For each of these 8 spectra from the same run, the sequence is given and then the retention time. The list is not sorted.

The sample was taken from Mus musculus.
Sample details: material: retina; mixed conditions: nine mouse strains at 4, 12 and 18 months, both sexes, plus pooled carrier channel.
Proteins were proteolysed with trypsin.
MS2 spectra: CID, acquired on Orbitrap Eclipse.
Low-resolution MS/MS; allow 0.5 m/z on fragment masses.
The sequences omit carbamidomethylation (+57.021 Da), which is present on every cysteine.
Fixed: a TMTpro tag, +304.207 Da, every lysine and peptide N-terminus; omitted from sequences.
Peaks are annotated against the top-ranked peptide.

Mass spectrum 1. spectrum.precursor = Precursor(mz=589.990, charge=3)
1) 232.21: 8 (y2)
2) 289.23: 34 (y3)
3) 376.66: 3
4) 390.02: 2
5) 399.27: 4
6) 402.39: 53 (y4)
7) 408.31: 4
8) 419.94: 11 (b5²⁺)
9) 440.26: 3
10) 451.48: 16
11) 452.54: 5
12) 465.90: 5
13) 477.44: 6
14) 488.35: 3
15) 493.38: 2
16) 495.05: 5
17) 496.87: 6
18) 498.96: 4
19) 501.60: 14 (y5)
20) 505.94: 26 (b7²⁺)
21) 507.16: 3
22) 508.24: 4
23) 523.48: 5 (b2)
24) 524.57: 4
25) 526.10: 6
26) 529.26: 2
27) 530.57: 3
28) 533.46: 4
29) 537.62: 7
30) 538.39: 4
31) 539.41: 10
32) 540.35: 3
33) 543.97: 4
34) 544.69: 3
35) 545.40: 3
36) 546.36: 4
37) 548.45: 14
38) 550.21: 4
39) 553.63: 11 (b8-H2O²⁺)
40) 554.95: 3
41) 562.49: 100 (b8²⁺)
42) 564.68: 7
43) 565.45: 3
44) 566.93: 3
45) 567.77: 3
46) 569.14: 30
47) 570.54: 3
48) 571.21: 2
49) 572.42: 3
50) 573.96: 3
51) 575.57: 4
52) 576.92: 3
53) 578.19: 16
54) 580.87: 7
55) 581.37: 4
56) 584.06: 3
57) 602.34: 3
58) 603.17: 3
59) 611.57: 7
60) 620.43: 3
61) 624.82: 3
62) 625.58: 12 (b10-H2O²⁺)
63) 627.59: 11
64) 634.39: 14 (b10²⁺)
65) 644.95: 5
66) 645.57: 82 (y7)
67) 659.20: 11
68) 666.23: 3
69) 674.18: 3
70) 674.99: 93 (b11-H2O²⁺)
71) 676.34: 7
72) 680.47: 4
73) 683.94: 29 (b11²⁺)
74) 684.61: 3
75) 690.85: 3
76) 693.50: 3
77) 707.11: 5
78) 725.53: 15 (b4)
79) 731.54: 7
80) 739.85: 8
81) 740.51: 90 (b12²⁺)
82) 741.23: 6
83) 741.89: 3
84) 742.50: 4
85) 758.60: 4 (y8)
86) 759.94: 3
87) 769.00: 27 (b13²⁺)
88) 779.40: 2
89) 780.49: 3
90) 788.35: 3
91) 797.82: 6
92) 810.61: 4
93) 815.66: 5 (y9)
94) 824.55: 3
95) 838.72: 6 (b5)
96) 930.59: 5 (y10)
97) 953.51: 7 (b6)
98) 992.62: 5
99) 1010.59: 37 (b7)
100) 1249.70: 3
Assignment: AFSDLDGIGSVLGGR, very high
Elution time: 114.4 minutes

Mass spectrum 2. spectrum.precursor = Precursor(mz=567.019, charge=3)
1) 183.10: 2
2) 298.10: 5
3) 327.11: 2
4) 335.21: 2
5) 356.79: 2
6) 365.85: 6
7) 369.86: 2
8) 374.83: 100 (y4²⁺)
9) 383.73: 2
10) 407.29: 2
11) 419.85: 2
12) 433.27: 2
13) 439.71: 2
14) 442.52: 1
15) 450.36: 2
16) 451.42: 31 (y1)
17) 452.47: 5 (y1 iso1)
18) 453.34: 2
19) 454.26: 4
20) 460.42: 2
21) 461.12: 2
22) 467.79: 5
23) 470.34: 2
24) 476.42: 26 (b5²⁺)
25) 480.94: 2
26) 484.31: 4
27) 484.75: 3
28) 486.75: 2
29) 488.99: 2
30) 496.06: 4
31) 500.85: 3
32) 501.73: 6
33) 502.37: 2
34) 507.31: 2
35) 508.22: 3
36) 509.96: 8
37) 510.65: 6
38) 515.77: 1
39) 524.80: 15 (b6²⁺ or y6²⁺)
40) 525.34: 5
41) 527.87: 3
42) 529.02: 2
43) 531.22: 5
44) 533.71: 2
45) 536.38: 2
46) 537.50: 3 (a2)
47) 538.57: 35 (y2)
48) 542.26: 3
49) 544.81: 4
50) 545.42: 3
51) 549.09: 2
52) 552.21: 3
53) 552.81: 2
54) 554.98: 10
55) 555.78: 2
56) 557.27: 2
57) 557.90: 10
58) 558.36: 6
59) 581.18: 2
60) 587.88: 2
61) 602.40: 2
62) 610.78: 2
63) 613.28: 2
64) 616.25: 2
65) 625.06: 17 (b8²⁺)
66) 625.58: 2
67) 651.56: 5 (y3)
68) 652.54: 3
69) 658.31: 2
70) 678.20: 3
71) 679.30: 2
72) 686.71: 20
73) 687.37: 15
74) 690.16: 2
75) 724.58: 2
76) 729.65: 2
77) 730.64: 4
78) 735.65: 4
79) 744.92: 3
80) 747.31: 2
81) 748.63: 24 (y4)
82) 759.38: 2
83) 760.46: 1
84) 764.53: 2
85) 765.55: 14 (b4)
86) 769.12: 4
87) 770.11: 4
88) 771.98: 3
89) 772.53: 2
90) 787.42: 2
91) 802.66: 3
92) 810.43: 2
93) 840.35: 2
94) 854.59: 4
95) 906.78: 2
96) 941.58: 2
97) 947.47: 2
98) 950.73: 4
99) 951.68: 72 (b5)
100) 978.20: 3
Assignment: IFSLWPLSK, very high
Elution time: 134.8 minutes

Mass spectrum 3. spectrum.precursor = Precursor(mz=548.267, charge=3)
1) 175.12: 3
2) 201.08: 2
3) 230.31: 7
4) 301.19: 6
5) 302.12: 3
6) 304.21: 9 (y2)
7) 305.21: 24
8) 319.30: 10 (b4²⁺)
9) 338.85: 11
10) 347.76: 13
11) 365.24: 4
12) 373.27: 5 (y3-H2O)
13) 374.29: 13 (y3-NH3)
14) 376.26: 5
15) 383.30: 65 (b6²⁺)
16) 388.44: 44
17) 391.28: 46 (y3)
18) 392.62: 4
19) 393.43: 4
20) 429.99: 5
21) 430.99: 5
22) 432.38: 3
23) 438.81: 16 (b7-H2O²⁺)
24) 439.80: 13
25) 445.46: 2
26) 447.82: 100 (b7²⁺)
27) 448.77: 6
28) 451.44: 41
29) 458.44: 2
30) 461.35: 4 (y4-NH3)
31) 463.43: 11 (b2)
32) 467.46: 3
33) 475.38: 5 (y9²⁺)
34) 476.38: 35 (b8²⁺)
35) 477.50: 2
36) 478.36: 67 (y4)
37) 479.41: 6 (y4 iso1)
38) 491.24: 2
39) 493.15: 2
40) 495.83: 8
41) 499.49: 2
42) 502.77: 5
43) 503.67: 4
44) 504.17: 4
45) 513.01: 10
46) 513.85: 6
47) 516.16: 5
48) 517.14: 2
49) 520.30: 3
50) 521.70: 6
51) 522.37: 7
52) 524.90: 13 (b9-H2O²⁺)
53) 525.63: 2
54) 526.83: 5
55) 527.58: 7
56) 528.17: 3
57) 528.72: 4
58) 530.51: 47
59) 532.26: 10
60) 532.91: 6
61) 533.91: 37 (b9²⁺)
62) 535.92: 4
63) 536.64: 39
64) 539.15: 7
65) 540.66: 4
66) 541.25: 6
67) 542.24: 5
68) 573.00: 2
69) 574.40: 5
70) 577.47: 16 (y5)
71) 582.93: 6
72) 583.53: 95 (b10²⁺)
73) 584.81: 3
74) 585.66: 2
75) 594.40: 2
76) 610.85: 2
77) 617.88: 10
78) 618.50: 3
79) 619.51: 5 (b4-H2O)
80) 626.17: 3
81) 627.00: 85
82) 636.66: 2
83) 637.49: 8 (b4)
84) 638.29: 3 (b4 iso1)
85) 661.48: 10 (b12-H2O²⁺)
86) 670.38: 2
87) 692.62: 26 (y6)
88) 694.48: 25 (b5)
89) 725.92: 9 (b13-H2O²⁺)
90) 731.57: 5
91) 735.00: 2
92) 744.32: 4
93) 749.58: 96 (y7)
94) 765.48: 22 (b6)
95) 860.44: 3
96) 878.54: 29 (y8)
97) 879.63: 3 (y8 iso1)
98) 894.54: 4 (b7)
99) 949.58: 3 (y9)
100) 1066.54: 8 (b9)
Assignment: SASSGAEGDVSSER, very high
Elution time: 28.8 minutes

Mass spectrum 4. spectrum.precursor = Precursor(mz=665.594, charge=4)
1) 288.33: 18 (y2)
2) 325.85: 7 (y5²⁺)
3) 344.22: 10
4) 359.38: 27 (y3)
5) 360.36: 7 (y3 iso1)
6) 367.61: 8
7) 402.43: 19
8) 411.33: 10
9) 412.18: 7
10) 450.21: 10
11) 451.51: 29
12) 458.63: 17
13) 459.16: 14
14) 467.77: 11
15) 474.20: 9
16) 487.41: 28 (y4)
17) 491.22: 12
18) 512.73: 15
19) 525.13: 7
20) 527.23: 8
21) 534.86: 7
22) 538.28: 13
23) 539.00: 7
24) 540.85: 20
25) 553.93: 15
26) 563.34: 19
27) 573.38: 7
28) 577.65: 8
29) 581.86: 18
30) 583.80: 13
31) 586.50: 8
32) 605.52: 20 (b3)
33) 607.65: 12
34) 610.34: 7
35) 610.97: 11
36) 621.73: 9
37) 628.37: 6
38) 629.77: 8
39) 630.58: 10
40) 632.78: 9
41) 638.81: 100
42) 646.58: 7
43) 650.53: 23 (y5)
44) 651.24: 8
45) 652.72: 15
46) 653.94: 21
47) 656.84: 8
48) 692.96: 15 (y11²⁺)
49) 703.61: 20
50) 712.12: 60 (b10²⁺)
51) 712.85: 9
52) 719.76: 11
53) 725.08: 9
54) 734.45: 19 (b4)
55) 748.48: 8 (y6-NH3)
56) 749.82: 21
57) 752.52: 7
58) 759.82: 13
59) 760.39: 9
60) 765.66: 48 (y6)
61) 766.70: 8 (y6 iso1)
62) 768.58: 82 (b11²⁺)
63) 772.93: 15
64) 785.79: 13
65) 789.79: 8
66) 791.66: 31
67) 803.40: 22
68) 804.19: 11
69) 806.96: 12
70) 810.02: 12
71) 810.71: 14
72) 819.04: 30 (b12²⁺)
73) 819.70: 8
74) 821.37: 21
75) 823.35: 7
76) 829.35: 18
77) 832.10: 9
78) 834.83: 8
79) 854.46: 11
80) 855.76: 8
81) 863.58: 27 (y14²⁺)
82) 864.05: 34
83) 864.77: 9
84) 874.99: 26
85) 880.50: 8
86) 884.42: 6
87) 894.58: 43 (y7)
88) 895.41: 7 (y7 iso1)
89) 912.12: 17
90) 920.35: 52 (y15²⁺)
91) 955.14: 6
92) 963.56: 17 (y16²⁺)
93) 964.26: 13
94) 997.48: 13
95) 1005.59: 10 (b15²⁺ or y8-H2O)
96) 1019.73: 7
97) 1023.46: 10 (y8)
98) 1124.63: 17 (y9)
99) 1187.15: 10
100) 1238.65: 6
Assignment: SVNESLNNLFITEEDYQALR, very high
Elution time: 116.6 minutes

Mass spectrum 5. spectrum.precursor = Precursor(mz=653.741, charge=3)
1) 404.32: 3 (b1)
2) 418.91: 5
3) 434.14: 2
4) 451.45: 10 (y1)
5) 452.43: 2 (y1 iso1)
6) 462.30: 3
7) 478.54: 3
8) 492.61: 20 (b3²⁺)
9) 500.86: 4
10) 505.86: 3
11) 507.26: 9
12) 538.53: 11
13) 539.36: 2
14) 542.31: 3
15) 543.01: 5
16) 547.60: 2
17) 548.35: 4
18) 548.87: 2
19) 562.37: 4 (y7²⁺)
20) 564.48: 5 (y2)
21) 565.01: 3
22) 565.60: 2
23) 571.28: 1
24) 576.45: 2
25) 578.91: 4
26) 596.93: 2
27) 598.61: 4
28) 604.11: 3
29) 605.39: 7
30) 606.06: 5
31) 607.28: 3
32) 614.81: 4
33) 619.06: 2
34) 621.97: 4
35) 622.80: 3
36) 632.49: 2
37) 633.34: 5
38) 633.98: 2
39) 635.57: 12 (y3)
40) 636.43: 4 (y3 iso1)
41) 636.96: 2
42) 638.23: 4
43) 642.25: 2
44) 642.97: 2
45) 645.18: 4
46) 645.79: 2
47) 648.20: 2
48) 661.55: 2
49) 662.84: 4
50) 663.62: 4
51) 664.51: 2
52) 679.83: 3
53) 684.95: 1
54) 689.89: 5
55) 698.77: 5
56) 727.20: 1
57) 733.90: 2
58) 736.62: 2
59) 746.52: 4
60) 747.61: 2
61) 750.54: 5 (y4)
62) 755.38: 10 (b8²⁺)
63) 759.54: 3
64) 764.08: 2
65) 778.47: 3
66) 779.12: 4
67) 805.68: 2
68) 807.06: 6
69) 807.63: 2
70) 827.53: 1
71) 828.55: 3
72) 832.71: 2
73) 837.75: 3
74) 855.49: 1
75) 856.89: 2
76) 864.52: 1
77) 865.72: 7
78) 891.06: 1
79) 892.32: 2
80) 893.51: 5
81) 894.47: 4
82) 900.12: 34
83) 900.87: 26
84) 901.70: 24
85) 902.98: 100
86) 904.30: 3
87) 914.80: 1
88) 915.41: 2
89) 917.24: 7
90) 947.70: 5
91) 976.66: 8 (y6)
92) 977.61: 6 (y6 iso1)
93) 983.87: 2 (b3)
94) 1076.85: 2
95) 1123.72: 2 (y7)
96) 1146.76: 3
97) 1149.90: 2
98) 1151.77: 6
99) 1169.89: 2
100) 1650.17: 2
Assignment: VKFPEDALK, very high
Elution time: 78.6 minutes

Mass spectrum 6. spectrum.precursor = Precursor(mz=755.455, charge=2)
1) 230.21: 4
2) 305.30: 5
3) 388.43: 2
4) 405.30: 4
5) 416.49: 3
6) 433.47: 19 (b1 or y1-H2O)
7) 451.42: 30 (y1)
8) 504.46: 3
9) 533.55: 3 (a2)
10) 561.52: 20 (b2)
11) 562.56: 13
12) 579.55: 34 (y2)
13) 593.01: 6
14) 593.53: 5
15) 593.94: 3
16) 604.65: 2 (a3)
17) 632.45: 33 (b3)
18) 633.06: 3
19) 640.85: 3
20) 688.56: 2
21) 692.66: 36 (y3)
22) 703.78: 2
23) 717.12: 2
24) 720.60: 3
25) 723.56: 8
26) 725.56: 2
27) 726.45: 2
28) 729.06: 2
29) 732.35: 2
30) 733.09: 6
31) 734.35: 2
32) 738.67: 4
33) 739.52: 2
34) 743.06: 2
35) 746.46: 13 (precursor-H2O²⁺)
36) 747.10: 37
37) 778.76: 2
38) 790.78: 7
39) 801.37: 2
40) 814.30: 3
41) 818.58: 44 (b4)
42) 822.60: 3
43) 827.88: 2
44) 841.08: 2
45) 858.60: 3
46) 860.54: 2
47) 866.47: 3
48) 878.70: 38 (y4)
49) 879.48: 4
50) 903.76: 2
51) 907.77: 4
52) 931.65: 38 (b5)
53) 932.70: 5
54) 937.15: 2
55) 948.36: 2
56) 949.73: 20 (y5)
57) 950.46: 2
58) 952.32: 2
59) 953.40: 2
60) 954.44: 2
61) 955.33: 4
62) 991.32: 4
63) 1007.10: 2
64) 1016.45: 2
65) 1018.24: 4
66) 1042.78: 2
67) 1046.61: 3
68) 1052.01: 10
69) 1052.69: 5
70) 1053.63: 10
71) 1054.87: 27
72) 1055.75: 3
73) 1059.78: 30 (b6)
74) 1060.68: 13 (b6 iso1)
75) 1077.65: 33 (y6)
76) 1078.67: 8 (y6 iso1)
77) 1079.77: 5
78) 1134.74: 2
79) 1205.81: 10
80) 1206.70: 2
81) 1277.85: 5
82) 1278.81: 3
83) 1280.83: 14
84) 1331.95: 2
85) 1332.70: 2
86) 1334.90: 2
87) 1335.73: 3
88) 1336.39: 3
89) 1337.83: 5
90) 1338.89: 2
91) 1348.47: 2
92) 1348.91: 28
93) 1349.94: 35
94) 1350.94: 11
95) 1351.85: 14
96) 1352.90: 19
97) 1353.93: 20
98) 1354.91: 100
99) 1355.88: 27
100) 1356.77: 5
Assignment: QQAWIQK, very high
Elution time: 65.3 minutes

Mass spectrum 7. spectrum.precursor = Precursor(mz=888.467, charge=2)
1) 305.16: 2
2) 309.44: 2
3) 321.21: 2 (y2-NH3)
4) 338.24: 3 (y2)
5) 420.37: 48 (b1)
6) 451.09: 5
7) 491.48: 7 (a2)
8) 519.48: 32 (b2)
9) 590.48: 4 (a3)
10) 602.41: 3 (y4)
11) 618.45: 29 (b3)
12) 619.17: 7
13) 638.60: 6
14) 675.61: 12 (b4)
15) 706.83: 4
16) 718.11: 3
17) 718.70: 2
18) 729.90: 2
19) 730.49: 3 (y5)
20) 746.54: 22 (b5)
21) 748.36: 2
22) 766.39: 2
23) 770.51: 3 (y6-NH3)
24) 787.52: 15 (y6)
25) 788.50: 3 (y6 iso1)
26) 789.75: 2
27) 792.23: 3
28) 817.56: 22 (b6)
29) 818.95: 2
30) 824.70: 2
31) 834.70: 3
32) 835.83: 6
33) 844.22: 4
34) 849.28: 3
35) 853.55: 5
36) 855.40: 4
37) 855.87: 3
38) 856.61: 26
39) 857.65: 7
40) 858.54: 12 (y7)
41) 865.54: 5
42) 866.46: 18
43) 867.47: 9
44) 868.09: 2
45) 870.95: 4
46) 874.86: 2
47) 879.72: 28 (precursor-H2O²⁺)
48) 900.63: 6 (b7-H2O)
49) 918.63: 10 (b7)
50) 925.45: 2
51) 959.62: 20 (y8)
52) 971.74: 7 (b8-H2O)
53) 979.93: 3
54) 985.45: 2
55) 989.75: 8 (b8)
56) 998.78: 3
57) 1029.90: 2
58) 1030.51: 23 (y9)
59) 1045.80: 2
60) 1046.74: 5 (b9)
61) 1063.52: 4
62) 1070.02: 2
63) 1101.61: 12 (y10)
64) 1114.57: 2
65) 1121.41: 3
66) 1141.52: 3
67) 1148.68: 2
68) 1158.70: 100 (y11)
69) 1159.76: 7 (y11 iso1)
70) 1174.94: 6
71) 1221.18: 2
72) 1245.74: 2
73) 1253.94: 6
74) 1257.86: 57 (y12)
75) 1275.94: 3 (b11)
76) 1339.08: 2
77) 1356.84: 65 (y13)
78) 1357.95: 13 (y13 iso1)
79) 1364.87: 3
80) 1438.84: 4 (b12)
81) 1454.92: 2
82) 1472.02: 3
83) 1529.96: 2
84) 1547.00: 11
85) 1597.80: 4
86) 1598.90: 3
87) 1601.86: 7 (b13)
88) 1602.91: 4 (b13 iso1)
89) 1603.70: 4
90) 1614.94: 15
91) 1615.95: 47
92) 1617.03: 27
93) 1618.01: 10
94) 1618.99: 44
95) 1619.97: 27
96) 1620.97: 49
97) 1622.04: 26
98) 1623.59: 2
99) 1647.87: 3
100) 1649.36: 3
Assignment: DVVGAATAGQTYYR, very high
Elution time: 65.7 minutes

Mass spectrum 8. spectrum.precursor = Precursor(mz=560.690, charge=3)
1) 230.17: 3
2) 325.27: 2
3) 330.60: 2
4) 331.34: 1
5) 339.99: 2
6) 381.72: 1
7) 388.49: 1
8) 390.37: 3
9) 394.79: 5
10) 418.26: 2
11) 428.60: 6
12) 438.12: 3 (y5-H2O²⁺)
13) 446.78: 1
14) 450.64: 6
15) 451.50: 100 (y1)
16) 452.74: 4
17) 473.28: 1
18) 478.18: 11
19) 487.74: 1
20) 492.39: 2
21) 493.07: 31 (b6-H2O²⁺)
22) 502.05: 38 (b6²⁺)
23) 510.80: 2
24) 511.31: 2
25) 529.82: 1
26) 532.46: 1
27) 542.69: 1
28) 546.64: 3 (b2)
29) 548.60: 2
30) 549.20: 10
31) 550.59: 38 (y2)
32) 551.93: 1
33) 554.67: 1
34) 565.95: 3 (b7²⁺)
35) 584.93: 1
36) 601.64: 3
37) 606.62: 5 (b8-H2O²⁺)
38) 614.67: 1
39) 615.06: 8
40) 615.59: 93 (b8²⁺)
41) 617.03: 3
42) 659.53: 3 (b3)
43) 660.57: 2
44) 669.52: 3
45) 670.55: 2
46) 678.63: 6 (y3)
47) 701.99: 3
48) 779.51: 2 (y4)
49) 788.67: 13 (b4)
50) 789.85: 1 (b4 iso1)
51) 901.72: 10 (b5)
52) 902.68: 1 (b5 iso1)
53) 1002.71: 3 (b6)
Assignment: IQLELTQVK, very high
Elution time: 94.3 minutes